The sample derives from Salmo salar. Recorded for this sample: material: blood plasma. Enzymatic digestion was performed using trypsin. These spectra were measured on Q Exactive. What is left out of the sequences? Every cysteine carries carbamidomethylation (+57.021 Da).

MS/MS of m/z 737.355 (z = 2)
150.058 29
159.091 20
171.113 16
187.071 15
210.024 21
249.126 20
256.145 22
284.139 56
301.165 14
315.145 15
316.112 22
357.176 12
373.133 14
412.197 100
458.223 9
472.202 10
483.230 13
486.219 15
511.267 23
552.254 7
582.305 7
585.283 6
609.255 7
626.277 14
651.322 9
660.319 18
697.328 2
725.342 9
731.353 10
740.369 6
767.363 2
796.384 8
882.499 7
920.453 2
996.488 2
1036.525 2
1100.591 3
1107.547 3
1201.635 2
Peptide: GIDAEVASAPWQVM, 0.99
PTMs: none
Molecular formula: C65H100N16O21S
Theoretical neutral mass: 1472.6970 Da
Neutral mass: 1472.695 Da
Cleavage: one end was not made by the enzyme
Peak labels: int(PWQ) 412.197; y(1) 150.058; int(PWQV) 511.267; int(DAE) 316.112; y(2) 249.126; immonium W 159.091; y(5) 660.319; b(2) 171.113; b(5) 486.219; b(4) 357.176; y(6) 731.353; a(5) 458.223; b(8)-H2O 725.342; b(9)-H2O 796.384; b(6) 585.283